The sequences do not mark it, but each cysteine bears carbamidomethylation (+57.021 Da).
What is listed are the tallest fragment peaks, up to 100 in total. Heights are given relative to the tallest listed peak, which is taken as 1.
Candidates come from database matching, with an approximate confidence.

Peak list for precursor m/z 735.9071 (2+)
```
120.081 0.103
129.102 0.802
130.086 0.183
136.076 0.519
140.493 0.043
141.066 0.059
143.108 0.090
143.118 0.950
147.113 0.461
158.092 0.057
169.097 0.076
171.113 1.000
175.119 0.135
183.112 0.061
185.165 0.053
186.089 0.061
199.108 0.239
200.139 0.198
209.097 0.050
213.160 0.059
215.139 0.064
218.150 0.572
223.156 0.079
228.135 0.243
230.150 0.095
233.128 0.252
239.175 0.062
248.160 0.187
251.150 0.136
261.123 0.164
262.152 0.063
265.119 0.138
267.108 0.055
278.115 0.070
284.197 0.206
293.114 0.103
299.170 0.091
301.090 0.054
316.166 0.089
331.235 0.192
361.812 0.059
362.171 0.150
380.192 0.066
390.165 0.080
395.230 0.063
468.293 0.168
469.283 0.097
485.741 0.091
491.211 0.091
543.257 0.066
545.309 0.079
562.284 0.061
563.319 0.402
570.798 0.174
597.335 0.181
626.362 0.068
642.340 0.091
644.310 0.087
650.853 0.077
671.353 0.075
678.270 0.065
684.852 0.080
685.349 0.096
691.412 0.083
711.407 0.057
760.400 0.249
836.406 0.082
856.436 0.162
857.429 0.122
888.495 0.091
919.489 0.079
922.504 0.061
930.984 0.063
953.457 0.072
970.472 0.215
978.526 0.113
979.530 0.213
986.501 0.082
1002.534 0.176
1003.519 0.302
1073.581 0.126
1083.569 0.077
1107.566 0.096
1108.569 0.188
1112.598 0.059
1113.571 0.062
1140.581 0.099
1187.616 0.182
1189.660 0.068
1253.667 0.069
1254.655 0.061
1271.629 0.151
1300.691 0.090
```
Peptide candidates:
1) VLQQNKYEHIAK 99%
Formula: C66H107N19O19
Intensity explained: 35%
Measured neutral mass: 1469.800 Da
Residues whose order the peaks leave open: V1-L2
Identified fragments:
129.102,y_1-H2O
130.086,y_1-NH3
136.076,imm Y
147.113,y_1
185.165,a_2
200.139,y_2-H2O
213.160,b_2
218.150,y_2
331.235,y_3
380.192,int EHI
468.293,y_4
543.257,int YEHI
562.284,b_9-NH3++
570.798,b_9++
597.335,y_5
760.400,y_6
888.495,y_7
986.501,b_8-NH3
1002.534,y_8
1003.519,b_8
1113.571,y_9-NH3
1140.581,b_9
1253.667,b_10

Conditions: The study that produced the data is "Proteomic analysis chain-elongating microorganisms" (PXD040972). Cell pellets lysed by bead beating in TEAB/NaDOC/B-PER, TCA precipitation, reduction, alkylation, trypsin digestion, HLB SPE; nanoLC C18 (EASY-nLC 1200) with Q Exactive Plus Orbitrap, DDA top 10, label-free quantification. Sample conditions: organism: Clostridium kluyveri-dominated enrichment culture; material: cell pellet; medium: mineral medium. Protease used: trypsin. Precursor fragmentation: HCD.